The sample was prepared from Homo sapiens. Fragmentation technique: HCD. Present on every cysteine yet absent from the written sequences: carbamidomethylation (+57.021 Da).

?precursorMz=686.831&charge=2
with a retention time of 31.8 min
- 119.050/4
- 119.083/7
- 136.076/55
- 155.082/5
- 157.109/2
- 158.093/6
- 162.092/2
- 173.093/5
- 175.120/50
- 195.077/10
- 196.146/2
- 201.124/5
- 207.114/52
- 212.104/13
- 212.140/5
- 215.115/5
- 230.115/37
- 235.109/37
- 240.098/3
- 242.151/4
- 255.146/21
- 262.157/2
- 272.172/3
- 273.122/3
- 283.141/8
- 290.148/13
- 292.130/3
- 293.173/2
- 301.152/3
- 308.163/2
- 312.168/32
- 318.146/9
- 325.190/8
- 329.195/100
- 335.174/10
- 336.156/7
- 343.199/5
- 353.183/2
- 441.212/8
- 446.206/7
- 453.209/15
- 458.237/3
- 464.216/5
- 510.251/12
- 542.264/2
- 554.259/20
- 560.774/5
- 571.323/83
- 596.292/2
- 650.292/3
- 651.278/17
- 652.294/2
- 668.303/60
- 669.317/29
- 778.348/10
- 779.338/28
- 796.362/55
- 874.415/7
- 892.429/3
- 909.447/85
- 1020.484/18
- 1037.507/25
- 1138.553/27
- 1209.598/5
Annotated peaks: y7 = 909.45; y5 = 668.30; imm Y = 136.08; y6 = 796.36; a2 = 207.11; y1 = 175.12; internal TQ = 230.12; b2 = 235.11; y6-NH3 = 779.34; y9 = 1138.55; y8 = 1037.51; y4 = 554.26; y8-NH3 = 1020.48; y5-NH3 = 651.28; y3 = 453.21; internal TQ-H2O = 212.10; y2 = 290.15; y8-H2O²⁺ = 510.25; y6-H2O = 778.35; b3-H2O = 318.15; internal TQL-H2O = 325.19; internal ATQ-H2O = 283.14; b3 = 336.16; b4-H2O = 446.21; y1-NH3 = 158.09; internal AT-H2O = 155.08; internal TQL = 343.20; internal AT = 173.09; b4 = 464.22; y9-H2O²⁺ = 560.77; y10 = 1209.60; internal QL = 242.15; y2-NH3 = 273.12; y5-H2O = 650.29; internal ATQ = 301.15; a3 = 308.16; y10-H2O²⁺ = 596.29; y1-H2O = 157.11
Potential peptides:
#1 YATQLQNTYDR, 99%
Theoretical neutral mass: 1371.6419 Da
Intensity explained: 67%
Protein match: Signal transducer and activator of transcription 5B (STAT5B, P51692)